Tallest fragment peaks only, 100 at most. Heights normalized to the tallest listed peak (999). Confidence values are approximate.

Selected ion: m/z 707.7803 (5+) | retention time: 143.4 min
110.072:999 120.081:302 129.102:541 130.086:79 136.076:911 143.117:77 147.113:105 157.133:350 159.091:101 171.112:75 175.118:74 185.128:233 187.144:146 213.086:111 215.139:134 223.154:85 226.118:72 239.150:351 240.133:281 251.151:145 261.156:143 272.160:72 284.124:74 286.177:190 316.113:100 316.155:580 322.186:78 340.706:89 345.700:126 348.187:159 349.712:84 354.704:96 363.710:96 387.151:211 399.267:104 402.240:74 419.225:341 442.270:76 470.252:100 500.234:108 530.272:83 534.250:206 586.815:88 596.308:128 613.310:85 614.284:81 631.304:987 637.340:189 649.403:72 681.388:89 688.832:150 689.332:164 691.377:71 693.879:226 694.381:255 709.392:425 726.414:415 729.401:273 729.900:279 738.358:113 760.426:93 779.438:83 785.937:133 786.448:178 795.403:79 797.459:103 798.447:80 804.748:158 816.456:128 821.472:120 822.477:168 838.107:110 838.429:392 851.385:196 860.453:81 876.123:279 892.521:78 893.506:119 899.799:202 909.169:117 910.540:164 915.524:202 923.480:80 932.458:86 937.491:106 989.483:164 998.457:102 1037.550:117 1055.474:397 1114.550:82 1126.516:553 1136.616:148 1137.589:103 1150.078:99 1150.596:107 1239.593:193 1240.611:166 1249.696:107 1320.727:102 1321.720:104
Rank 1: QKPTTGLLAITLALHLC[Carbamidomethyl]DLVHIAGFGYPDASNK
Confidence: secure
PTMs: carbamidomethylation on C17
Formula: C160H256N42O46S
Monoisotopic mass: 3533.8705 Da
Precursor error: -1.5 ppm
Explained intensity: 62%
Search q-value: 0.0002
Order not shown by the fragments: Q1-L7, L8-A9, I10-D18, G26-Y27
Fragment assignments:
m/z 110.072: imm. H
m/z 631.304: y6
m/z 136.076: imm. Y
m/z 316.155: y6^2
m/z 1126.516: y11
m/z 129.102: y1-18
m/z 709.392: b7-17
m/z 726.414: b7
m/z 1055.474: y10
m/z 239.150: b2-18
m/z 157.133: int LA-28
m/z 419.225: y4
m/z 120.081: b2-18^2
m/z 240.133: b2-17
m/z 185.128: int LA
m/z 534.250: y5
m/z 851.385: y8
m/z 1239.593: y12
m/z 286.177: int AIT
m/z 822.477: b8-17
m/z 910.540: b9
m/z 689.332: y13^2+i
m/z 348.187: y3
m/z 688.832: y13^2
m/z 187.144: int IT-28
m/z 251.151: int LH
m/z 261.156: y2
m/z 215.139: int IT
m/z 596.308: b6-17
m/z 893.506: b9-17
m/z 738.358: y14^2
m/z 213.086: int PD
m/z 147.113: y1
m/z 998.457: y9
m/z 363.710: b7^2
m/z 354.704: b7-18^2
m/z 223.154: int LH-28
m/z 530.272: y15^3
m/z 614.284: y6-17
m/z 130.086: y1-17
m/z 322.186: int ALH
m/z 892.521: b9-18
m/z 143.117: int GL-28
m/z 171.112: int GL
m/z 284.124: int PDA
m/z 272.160: int TGL

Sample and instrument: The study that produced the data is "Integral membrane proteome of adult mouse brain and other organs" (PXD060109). Sample from Mus musculus. Sample conditions: genotype: wild type; material: intestine; extract: integral membrane fraction (carbonate-extracted); time: adult. For digestion, trypsin was used.